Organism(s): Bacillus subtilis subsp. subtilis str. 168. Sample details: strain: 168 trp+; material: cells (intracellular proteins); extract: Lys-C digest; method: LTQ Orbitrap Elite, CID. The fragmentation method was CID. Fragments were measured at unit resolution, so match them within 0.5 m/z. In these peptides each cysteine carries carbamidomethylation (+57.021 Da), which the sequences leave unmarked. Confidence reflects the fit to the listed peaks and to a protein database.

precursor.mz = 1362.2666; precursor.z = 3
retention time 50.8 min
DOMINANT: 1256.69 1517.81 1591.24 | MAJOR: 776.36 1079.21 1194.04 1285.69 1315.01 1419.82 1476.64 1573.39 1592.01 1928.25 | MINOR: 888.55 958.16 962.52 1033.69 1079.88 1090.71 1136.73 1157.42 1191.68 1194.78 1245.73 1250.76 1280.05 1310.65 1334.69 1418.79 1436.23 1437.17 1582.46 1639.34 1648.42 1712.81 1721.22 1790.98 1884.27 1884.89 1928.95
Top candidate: CASPNDFIFYNQLEGGN[Deamidated]GSVVHSGDNLTGAGEGDDENVK
Match confidence: tentative, 55%
Other candidates: CASPNDFIFYNQLEGGNGSVVHSGDN[Deamidated]LTGAGEGDDENVK (doubtful, 10%); CASPNDFIFYNQLEGGNGSVVHSGDNLTGAGEGDDENVK at M+1 (doubtful, 5%)
Observed mass: 4083.778 Da
Annotation under the best match: {"y7": 776.36, "y9": 962.52, "y10": 1033.69, "y11": 1090.71, "y12": 1191.68, "y14": 1418.79, "y22²⁺": 1079.21, "y23²⁺": 1136.73, "y27²⁺": 1315.01, "y33²⁺": 1721.22, "y36²⁺": 1884.27, "y36³⁺": 1256.69, "y37³⁺": 1285.69, "b17": 1928.95, "b8-NH3 or y8-NH3": 888.55}